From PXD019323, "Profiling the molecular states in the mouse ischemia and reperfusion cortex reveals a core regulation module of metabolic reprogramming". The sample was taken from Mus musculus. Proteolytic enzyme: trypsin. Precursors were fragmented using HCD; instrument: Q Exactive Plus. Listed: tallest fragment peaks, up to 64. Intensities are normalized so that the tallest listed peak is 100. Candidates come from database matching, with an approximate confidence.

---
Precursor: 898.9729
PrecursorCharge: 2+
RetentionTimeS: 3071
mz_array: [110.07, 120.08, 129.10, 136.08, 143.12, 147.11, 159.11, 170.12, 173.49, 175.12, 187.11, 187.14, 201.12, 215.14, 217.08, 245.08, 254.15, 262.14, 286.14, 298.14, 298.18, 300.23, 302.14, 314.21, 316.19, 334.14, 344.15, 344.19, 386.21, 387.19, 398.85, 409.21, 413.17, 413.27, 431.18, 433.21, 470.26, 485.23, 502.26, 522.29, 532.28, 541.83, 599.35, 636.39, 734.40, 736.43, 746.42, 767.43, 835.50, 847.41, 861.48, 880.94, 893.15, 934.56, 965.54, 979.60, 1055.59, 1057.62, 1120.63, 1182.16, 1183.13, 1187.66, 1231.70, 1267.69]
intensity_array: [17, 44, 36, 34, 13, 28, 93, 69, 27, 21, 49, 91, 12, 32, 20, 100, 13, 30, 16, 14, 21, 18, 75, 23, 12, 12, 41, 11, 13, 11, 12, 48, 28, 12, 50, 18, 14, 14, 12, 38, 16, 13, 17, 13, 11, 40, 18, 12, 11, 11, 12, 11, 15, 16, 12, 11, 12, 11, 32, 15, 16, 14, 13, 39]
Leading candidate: SVDEVFGEVVK[hydroxyisobutyryl]IFDK
Assignment confidence: 90%
Other possibilities: none close
Theoretical neutral mass: 1795.9244 Da; Mass error: +3.8 ppm; Protein match: UMP-CMP kinase (Cmpk1, Q9DBP5); Protein's organism: Mus musculus; Neutral mass: 1795.931 Da; Residues the ladder does not order: S1-V2, G7-E8
Fragment assignments: 147.11 [y1]; 262.14 [y2]; 409.21 [y3]; 522.29 [y4]; 736.43 [y5]; 835.50 [y6]; 934.56 [y7]; 1120.63 [y9]; 1267.69 [y10]; 187.11 [b2]; 302.14 [b3]; 431.18 [b4]; 129.10 [y1-H2O]; 413.17 [b4-H2O]; 159.11 [a2]; 286.14 [GEV internal]; 334.14 [FGE internal]; 344.15 [VDE internal]; 433.21 [EVFG internal]; 120.08 [F immonium]